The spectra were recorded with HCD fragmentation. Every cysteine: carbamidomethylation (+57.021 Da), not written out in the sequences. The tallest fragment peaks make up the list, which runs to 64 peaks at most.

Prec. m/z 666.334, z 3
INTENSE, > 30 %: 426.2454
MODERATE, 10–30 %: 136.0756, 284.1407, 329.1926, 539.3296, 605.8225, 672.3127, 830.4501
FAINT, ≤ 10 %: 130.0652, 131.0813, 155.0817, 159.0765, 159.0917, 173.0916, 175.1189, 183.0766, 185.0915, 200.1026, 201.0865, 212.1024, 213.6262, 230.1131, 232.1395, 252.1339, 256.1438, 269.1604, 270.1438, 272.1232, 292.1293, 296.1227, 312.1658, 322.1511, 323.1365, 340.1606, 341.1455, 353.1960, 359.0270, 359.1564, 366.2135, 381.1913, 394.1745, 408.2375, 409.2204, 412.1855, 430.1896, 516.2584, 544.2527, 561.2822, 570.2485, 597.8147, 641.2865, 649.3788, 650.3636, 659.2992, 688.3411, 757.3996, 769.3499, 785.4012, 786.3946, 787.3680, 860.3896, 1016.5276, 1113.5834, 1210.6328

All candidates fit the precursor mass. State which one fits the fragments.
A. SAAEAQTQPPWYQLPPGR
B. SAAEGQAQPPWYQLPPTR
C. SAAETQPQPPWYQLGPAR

Answer: A
Matched b and y ions: 16 for A, 4 for B and 4 for C.

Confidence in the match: 0.99
Peak labels: 131.0813 a(2) | 136.0756 Y immonium | 155.0817 int(PG) | 159.0765 b(2) | 159.0917 W immonium | 173.0916 int(AE-CO) | 175.1189 y(1) | 183.0766 int(AE-H2O) | 200.1026 int(AQ) | 201.0865 int(AE) | 212.1024 b(3)-H2O | 213.6262 y(4)²⁺ | 230.1131 b(3) | 232.1395 y(2) | 252.1339 int(PPG) | 256.1438 int(PW-CO) | 272.1232 int(AAE) | 284.1407 int(PW) | 292.1293 int(YQ) | 312.1658 y(3)-NH3 | 329.1926 y(3) | 341.1455 b(4)-H2O | 359.1564 b(4) | 381.1913 int(PPW) | 408.2375 y(4)-H2O | 409.2204 y(4)-NH3 | 412.1855 b(5)-H2O | 426.2454 y(4) | 430.1896 b(5) | 539.3296 y(5) | 544.2527 int(PPWY) | 605.8225 y(10)²⁺ | 641.2865 b(7)-H2O | 650.3636 y(6)-NH3 | 659.2992 b(7) | 672.3127 int(PPWYQ) | 688.3411 int(PWYQL) | 769.3499 b(8)-H2O | 785.4012 int(PPWYQL) | 830.4501 y(7) | 1016.5276 y(8) | 1113.5834 y(9) | 1210.6328 y(10)